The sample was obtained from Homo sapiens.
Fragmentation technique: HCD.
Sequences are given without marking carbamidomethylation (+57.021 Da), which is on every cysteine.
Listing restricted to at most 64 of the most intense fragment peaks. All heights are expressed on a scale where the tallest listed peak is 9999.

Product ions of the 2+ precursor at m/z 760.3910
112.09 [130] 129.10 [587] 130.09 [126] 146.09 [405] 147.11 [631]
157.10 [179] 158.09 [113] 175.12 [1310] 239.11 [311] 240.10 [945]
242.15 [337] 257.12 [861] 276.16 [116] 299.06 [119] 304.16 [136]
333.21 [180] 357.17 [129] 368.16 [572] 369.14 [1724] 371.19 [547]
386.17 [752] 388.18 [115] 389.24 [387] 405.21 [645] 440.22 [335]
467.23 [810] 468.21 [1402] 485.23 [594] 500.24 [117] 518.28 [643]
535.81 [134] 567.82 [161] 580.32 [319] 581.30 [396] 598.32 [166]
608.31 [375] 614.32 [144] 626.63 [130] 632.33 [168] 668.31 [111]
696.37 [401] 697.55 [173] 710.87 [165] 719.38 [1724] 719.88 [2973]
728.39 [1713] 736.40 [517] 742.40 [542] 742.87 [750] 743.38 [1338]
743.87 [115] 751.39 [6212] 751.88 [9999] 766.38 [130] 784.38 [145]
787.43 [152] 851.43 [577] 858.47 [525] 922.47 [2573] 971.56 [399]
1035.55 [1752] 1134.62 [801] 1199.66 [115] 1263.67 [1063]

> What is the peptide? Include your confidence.
QQEVIADKQM[+15.9949]SVK
Chance of being right: 0.99

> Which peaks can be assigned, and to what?
y1 = 147.11; y3 = 333.21; y5 = 608.31; y6 = 736.40; y7 = 851.43; y8 = 922.47; y9 = 1035.55; y9^2 = 518.28; y10 = 1134.62; y10^2 = 567.82; y11 = 1263.67; y11^2 = 632.33; y12^2 = 696.37; b2 = 257.12; b3 = 386.17; b4 = 485.23; b5 = 598.32; b7 = 784.38; y1-H2O = 129.10; y1-NH3 = 130.09; y6-NH3 = 719.38; y7-CH4SO = 787.43; y8-CH4SO = 858.47; y10-CH4SO^2 = 535.81; y11-CH4SO = 1199.66; b2-H2O = 239.11; b2-NH3 = 240.10; b3-H2O = 368.16; b3-NH3 = 369.14; b4-H2O = 467.23; b4-NH3 = 468.21; b5-H2O = 580.32; b5-NH3 = 581.30; b7-H2O = 766.38; precursor-CH4SO^2 = 728.39; precursor-H2O^2 = 751.39; precursor-NH3^2 = 751.88; int(QEV) = 357.17